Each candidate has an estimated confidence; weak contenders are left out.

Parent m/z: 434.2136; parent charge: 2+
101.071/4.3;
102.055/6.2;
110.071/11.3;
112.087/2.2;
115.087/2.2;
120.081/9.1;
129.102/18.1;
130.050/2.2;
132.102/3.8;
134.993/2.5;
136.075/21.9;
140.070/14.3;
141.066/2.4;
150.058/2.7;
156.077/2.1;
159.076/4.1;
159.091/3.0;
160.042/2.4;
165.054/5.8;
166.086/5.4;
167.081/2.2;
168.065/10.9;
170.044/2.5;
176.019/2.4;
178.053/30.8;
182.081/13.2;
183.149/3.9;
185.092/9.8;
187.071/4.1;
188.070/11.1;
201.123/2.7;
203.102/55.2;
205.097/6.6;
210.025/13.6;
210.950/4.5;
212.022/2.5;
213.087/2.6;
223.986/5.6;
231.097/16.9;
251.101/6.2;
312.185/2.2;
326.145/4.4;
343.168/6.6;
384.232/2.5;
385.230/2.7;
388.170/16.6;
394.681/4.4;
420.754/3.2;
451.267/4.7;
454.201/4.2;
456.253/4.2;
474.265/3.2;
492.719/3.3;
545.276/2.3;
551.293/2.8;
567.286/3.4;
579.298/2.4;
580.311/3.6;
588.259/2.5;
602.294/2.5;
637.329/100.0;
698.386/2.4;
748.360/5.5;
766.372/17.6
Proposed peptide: TEGERLY
Match confidence: 99%
Modified residues: none
Error: -0.9 ppm
Share of listed intensity explained: 48%
Backbone bonds with an ion: 5 of 6
From protein: Arf-GAP with Rho-GAP domain, ANK repeat and PH domain-containing protein 1 (ARAP1, Q96P48)
Location: 822-828
Taxon: Homo sapiens
Precursor neutral mass: 866.413 Da
Order not fixed by the main ion series: R5-L6
Peak annotations: 102.055 = imm(E) | 112.087 = imm(R-NH3) | 136.075 = imm(Y) | 159.076 = internal-EG-CO | 182.081 = y1 | 187.071 = internal-EG | 203.102 = a2 | 213.087 = b2-H2O | 231.097 = b2 | 451.267 = y3 | 456.253 = internal-GERL | 580.311 = y4 | 637.329 = y5 | 748.360 = y6-H2O | 766.372 = y6

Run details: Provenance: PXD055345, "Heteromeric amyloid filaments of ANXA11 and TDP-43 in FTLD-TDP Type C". Organism of origin: Homo sapiens. Sample conditions: material: prefrontal cortex, sarkosyl-insoluble filament extract; clinical group: FTLD-TDP type C; extract: sarkosyl-insoluble, chymotrypsin digest; fraction: 1. Proteins were subjected to digestion with chymotrypsin. Run on Q Exactive Plus, fragmented with HCD.